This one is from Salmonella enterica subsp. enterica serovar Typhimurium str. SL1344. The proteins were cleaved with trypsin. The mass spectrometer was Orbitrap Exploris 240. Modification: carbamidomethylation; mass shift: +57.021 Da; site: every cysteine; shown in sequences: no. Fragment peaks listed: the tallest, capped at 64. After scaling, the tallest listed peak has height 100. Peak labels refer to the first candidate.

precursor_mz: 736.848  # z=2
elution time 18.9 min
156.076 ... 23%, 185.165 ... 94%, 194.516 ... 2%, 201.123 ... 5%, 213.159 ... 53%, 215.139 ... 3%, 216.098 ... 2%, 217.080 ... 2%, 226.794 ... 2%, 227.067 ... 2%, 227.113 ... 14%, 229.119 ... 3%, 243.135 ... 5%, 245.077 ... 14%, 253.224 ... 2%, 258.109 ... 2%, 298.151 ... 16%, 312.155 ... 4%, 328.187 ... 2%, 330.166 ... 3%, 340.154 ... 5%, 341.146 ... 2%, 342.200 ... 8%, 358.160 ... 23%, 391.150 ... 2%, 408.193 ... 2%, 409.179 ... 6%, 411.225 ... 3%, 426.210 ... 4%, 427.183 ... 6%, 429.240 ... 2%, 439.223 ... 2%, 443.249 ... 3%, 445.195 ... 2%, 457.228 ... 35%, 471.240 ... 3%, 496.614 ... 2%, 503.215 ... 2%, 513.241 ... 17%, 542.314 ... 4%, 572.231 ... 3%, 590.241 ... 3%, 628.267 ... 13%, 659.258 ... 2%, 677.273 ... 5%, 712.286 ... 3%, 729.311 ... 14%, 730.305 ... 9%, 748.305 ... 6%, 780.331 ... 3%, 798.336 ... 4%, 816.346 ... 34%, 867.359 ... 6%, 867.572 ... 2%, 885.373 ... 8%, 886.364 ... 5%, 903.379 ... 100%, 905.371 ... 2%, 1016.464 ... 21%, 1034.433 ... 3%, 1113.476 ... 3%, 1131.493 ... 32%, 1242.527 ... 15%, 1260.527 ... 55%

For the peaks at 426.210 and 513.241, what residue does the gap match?
Gap of 87.031 observed, consistent with residue mass 87.032 for serine (S).

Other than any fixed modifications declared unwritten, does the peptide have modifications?
Negative.

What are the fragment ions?
156.076 [y(1)], 227.113 [y(2)], 298.151 [y(3)], 426.210 [y(4)], 513.241 [y(5)], 628.267 [y(6)], 729.311 [y(7)], 816.346 [y(8)], 903.379 [y(9)], 1016.464 [y(10)], 1131.493 [y(11)], 1260.527 [y(12)], 213.159 [b(2)], 342.200 [b(3)], 457.228 [b(4)], 409.179 [y(4)-17], 712.286 [y(7)-17], 798.336 [y(8)-18], 885.373 [y(9)-18], 1113.476 [y(11)-18], 1242.527 [y(12)-18], 185.165 [a(2)], 201.123 [int. IS], 215.139 [int. IE-28], 216.098 [int. SQ], 217.080 [int. TD], 227.067 [int. ED-18], 229.119 [int. DI], 243.135 [int. IE], 245.077 [int. ED], 358.160 [int. IED], 445.195 [int. EDIS], 471.240 [int. IEDI]

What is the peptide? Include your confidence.
VIEDISSTDSQAAH (confident)

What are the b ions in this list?
b2, b3 and b4.